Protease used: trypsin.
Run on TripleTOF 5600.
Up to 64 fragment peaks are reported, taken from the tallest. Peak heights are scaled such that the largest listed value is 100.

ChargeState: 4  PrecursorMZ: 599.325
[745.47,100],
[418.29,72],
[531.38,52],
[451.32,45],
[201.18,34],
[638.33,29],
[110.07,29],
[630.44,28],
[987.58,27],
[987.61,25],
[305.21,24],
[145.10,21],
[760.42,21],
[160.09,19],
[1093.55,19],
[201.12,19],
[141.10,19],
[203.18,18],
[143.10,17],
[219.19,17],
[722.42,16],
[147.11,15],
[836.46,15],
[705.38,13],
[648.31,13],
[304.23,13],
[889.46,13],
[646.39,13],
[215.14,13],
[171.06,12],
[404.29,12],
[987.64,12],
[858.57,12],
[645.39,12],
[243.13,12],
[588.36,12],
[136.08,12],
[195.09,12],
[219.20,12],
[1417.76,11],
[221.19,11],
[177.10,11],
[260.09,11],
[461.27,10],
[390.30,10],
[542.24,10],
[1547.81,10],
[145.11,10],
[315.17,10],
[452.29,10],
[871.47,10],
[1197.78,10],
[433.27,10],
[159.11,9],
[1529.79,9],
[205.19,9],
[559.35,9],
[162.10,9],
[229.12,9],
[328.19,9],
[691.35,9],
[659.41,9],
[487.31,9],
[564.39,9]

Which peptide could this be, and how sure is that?
[iTRAQ8plex]-LLVDLELSDGFENGHK[iTRAQ8plex]
Certainty: 0.90

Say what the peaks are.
[(451.32, "y1"), (588.36, "y2"), (645.39, "y3"), (418.29, "b1"), (531.38, "b2"), (630.44, "b3"), (745.47, "b4"), (858.57, "b5"), (987.61, "b6"), (871.47, "y5-NH3"), (390.30, "a1"), (110.07, "Imm-H"), (305.21, "intact tag")]

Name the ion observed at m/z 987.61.
m/z 987.61 = b6; the first 6 residues (LLVDLE), charge 1+.

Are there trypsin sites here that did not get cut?
The peptide contains none.

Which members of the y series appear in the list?
y1, y2 and y3.